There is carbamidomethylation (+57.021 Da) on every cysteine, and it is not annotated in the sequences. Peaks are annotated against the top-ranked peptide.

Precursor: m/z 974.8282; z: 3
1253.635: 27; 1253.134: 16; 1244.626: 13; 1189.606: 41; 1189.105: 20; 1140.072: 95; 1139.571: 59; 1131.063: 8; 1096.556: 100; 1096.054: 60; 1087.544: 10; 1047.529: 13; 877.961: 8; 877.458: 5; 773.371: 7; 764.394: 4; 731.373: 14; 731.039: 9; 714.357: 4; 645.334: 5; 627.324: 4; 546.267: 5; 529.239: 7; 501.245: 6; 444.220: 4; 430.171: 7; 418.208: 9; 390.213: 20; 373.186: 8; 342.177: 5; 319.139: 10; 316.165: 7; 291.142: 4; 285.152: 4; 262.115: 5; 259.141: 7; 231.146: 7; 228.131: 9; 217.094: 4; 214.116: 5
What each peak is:
  262.12 b3+
  319.14 b4+
  342.18 internal GGVQ
  390.21 a5+
  418.21 b5+
  529.24 b6-NH3+
  546.27 b6+
  627.32 b7-H2O+
  645.33 b7+
  714.36 y11++
  773.37 y5+
  877.46 y14++
  877.96 y14++ isotope
  1047.53 y17++
  1087.54 y18-NH3++
  1096.05 y18++
  1096.56 y18++ isotope
  1131.06 y19-NH3++
  1139.57 y19++
  1140.07 y19++ isotope
  1189.11 y20++
  1189.61 y20++ isotope
  1244.63 y21-NH3++
  1253.13 y21++
  1253.64 y21++ isotope
Proposed sequence: GFGGVQVSPPNENIVVTNPSRPWWER
Posterior probability: 45%
Alternatives: GFGGVQVSPPNENLVVTNPSRPWWER [45%]
I/L variants: identical fragment masses.

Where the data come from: Digestion enzyme: trypsin. Instrument = Q Exactive; fragmentation = HCD.